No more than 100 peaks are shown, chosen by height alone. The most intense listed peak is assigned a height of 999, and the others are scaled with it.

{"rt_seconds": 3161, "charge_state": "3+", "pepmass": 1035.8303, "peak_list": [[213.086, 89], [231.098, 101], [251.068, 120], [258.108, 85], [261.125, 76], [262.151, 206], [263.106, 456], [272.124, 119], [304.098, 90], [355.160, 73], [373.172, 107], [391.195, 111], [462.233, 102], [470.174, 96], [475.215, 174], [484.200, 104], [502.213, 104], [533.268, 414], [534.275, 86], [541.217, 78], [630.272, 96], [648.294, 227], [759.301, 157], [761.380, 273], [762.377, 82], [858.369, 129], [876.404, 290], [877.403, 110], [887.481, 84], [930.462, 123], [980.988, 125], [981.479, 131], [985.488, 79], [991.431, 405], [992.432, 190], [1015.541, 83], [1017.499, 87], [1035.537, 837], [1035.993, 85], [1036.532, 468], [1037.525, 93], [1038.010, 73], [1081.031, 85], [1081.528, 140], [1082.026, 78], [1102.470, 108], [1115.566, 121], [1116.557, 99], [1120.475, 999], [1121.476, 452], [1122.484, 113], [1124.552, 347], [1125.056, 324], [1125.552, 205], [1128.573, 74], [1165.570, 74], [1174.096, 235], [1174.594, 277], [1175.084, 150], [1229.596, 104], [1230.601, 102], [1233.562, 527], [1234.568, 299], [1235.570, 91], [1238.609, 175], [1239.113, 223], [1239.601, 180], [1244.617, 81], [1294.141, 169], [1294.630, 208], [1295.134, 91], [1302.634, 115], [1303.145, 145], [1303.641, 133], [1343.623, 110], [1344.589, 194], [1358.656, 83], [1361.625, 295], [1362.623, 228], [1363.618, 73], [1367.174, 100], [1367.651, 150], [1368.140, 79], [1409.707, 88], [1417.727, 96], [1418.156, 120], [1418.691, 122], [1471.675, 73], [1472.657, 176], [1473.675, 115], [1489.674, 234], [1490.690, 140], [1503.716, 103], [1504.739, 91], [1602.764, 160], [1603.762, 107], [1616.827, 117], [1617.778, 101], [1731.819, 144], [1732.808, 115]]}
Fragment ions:
213.086  int ET-18
231.098  int ET
258.108  int EQ
262.151  y2
272.124  b3
355.160  b4-18
373.172  b4
391.195  y3
462.233  y4
484.200  b5-18
502.213  b5
533.268  y5
534.275  y5 13C
630.272  b6
648.294  y6
761.380  y7
762.377  y7 13C
876.404  y8
877.403  y8 13C
930.462  y16^2+
980.988  y17^2+
991.431  y9
992.432  y9 13C
1081.031  y19^2+
1081.528  y19^2+ 13C
1082.026  y19^2+ 13C2
1102.470  y10-18
1120.475  y10
1121.476  y10 13C
1122.484  y10 13C2
1124.552  y20^2+
1125.056  y20^2+ 13C
1125.552  y20^2+ 13C2
1165.570  y21-17^2+
1174.096  y21^2+
1174.594  y21^2+ 13C
1229.596  b22^2+
1233.562  y11
1234.568  y11 13C
1235.570  y11 13C2
1238.609  y22^2+
1239.113  y22^2+ 13C
1294.141  y23-17^2+
1302.634  y23^2+
1303.145  y23^2+ 13C
1303.641  y23^2+ 13C2
1343.623  y12-18
1344.589  y12-17
1361.625  y12
1362.623  y12 13C
1363.618  y12 13C2
1367.174  y24^2+
1471.675  y13-18
1472.657  y13-17
1489.674  y13
1490.690  y13 13C
1503.716  b14
1602.764  y14
1603.762  y14 13C
1731.819  y15
Candidate sequences:
1. AAETEQEVSSLTKELQQIEDDLDAAESR 0.99
PTMs: none | Formula: C127H209N35O55 | Explained intensity: 66% | From protein: Tropomyosin (pdam_00000811, A0A3M6TVE0)

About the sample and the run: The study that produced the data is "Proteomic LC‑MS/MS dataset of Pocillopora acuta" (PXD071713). The analysed material came from Pocillopora acuta. Proteins were subjected to digestion with trypsin. Instrument = Q Exactive HF; fragmentation = HCD.